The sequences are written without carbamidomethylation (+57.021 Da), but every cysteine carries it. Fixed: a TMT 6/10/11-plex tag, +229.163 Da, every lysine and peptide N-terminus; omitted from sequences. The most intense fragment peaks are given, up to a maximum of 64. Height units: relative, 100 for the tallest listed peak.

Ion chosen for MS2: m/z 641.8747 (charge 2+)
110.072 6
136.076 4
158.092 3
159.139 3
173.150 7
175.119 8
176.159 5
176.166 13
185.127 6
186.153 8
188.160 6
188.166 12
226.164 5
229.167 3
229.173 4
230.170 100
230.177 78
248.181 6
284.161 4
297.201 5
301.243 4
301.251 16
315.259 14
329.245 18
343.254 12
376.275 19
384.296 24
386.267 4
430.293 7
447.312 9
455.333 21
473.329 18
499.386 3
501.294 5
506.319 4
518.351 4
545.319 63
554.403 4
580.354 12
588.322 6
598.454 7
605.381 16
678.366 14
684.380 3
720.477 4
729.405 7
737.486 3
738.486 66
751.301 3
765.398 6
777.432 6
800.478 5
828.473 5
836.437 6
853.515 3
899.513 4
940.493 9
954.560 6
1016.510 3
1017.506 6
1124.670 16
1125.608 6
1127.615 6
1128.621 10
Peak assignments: immonium Y at 136.076; whole tag at 230.170; a(1)+ at 315.259; b(1)+ at 343.254; y(1)+ at 376.275; y(2)+ at 447.312; b(2)+ at 506.319; y(3)+ at 518.351; y(4)+ at 605.381; b(4)+ at 678.366; b(5)+ at 765.398; y(6)+ at 777.432; b(6)+ at 836.437; y(7)+ at 940.493
Best hit: LYGDSAAK - 99%
Modified residues: only the fixed ones
Chemical formula: C52[13C]8H97N11[15N]2O17
Theoretical neutral mass: 1281.7334 Da
Precursor mass error: +1.1 ppm
Bond coverage: 6 of 7
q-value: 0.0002
From protein: Gem-associated protein 8 (GEMIN8, Q9NWZ8)
Protein positions: 204-211
Neutral mass: 1281.735 Da

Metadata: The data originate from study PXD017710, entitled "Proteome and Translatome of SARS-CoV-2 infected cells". Sample origin: Homo sapiens. For digestion, trypsin was used. Which instrument and fragmentation? Q Exactive HF and HCD.